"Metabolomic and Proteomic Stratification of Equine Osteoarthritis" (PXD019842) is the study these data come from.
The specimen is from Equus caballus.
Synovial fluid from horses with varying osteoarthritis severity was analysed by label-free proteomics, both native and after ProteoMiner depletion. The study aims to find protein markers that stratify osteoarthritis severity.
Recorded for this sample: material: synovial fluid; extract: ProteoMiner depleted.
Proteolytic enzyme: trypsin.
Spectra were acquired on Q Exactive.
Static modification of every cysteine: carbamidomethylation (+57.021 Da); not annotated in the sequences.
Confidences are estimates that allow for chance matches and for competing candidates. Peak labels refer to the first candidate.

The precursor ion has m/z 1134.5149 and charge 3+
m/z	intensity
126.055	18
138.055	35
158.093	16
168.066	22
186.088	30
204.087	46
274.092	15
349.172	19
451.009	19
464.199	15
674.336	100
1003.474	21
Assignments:
ion	m/z
y3	349.172
y4	464.199
y6	674.336
y20^2	1003.474
b2	186.088
a2	158.093
Rank 1: NAEQNGPVDGQGDNPGPHAAEQGTDTAVPLDSDK
P(correct): 60%
Observed mass: 3400.523 Da